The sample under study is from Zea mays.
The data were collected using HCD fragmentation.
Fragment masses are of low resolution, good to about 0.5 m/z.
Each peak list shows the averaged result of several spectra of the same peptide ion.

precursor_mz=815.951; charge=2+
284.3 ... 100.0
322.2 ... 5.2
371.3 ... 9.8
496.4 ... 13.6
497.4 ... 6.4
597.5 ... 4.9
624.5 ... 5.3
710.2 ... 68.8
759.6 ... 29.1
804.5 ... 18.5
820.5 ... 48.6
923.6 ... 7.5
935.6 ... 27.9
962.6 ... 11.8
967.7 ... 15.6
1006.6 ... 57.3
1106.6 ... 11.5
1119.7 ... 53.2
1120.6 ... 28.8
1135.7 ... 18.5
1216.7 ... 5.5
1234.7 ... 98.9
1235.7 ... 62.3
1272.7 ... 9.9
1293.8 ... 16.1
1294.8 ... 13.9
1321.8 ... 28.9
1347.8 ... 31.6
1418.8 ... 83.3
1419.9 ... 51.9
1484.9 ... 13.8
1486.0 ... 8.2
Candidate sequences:
1. IVAIDLADRPAWYK (high)
Modifications: none
Elemental formula: C77H119N19O20
Residues whose order the peaks leave open: P10-A11
Fragment matches: 284.3 [b3], 496.4 [y3], 597.5 [a6], 710.2 [y12^2], 759.6 [y13^2], 820.5 [y6], 935.6 [y7], 967.7 [b9], 1006.6 [y8], 1119.7 [y9], 1120.6 [y9 iso1], 1135.7 [b11], 1216.7 [y10-H2O], 1234.7 [y10], 1235.7 [y10 iso1], 1293.8 [a12], 1321.8 [b12], 1347.8 [y11], 1418.8 [y12], 1419.9 [y12 iso1], 1484.9 [b13], 1486.0 [b13 iso1]